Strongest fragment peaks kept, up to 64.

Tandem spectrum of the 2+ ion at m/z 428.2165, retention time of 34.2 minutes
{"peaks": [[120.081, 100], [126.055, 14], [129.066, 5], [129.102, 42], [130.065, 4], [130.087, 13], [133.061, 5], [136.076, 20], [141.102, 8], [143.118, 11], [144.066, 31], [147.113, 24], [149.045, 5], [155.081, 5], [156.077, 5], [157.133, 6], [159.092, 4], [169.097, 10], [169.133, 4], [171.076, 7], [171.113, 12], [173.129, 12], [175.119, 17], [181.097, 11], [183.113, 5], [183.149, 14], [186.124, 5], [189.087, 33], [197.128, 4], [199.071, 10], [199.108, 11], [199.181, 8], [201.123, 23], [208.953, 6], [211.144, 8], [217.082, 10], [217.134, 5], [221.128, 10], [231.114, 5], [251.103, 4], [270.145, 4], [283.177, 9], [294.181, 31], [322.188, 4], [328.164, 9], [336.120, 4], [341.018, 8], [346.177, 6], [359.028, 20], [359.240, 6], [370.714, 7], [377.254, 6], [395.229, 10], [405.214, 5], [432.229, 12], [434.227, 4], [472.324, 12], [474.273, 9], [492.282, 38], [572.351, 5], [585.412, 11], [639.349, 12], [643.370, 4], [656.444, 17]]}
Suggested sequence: DTFPTFK
ID confidence: 99%
Modified residues: none
Theoretical neutral mass: 854.4174 Da
Share of listed intensity explained: 44%
Cleavages seen: 5 of 6
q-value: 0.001
Cleavage: one end was not made by the enzyme
Peak annotations: 120.08 = F immonium | 129.10 = y1-H2O | 130.09 = y1-NH3 | 147.11 = y1 | 189.09 = a2 | 199.07 = b2-H2O | 217.08 = b2 | 294.18 = y2 | 328.16 = internal TFP-H2O | 346.18 = internal TFP | 395.23 = y3 | 474.27 = y4-H2O | 492.28 = y4 | 639.35 = y5

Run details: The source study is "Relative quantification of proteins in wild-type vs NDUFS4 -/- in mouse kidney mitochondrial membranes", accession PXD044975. The sample analysed here came from Mus musculus. Conditions of this sample: material: kidney mitochondrial membranes; genotype: Ndufs4 knockout (-/-); health: Leigh syndrome model; time: age 4-5 weeks. Digestion: trypsin. Measured on Q Exactive HF (HCD).